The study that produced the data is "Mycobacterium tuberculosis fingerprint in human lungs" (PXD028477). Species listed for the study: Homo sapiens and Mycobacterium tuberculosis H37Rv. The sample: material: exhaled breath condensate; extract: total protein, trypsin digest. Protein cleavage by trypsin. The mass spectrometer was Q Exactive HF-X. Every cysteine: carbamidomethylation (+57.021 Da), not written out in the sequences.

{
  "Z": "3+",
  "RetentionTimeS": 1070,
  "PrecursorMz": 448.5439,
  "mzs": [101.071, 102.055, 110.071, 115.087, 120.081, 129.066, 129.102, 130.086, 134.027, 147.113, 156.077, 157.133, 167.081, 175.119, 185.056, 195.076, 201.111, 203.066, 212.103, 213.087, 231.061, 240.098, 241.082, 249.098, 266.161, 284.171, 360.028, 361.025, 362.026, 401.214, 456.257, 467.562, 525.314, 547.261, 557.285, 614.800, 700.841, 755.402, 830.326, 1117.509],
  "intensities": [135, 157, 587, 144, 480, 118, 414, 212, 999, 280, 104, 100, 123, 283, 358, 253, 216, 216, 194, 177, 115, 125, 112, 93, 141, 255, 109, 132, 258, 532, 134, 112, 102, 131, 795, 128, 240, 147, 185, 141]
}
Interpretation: DDSDRPSGIPER (prob. 0.99)
Share of listed intensity explained: 30%
Bonds covered: 7 of 11
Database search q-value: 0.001
Protein: Immunoglobulin lambda variable 3-21 (IGLV3-21, P80748)
Location: 68-79
Organism: Homo sapiens
Specificity: one end was not made by the enzyme
Marked peaks: 102.06 (immonium E) | 175.12 (y1) | 201.11 (y3^2) | 203.07 (a2) | 231.06 (b2) | 401.21 (y3) | 456.26 (y8^2) | 557.29 (y10^2) | 614.80 (y11^2) | 755.40 (y7) | 830.33 (b8)